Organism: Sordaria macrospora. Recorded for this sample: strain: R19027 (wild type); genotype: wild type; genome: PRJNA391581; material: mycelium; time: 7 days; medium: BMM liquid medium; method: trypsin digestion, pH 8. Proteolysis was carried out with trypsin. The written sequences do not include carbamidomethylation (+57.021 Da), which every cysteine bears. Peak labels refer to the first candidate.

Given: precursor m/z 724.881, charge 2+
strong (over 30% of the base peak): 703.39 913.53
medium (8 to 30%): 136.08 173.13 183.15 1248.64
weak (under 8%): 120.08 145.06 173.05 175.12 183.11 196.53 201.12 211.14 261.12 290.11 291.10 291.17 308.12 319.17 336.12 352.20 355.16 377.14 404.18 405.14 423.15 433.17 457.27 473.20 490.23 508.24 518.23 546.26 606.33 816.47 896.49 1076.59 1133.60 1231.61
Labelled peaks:
* 120.08 = imm(F)
* 136.08 = imm(Y)
* 145.06 = N(deam)G-CO internal
* 173.05 = N(deam)G internal
* 173.13 = a2+
* 175.12 = y1+
* 183.11 = b2-H2O+
* 183.15 = PL-CO internal
* 201.12 = b2+
* 211.14 = PL internal
* 261.12 = YP internal
* 336.12 = N(deam)GY internal
* 352.20 = y7++
* 355.16 = b4-H2O+
* 433.17 = N(deam)GYP internal
* 457.27 = y9++
* 606.33 = y6+
* 703.39 = y7+
* 816.47 = y8+
* 896.49 = y9-NH3+
* 913.53 = y9+
* 1076.59 = y10+
* 1133.60 = y11+
* 1231.61 = y12-NH3+
* 1248.64 = y12+
Proposed peptide: SIN(deam)GYPLPGGAFVR - 0.99
Elemental formula: C67H101N17O19 | Share of listed intensity explained: 87% | Bonds covered: 8 of 13 | Species: Sordaria macrospora | Neutral mass: 1447.747 Da | Residues whose order the peaks leave open: S1-I2, G9-V13